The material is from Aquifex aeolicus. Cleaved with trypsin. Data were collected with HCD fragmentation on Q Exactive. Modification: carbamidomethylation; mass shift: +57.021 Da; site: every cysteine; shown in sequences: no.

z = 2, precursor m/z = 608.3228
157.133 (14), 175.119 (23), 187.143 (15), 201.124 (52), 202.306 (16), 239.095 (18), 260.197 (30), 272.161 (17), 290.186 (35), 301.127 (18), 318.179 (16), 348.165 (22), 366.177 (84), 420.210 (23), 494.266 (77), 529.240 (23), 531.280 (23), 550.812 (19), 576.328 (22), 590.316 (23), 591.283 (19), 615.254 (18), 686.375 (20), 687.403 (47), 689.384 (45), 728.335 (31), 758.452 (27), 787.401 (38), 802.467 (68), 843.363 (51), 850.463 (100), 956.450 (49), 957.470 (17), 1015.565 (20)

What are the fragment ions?
a2: 201.124
y2: 260.197
int HY: 301.127
b3-H2O: 348.165
b3: 366.177
y8 2+: 494.266
b4: 529.240
y9 2+: 550.812
y6: 687.403
b6: 728.335
b7: 843.363
y7: 850.463
b8: 956.450

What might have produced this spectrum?
DLHYAQDLIK (confidence 99%)

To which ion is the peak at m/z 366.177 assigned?
The signal at m/z 366.177 corresponds to b3, namely the first 3 residues (DLH), charge 1+.

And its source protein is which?
NAD(P)-dependent oxidoreductase (ENJ61_00470, A0A7C5Q8F4), residues 236 to 245.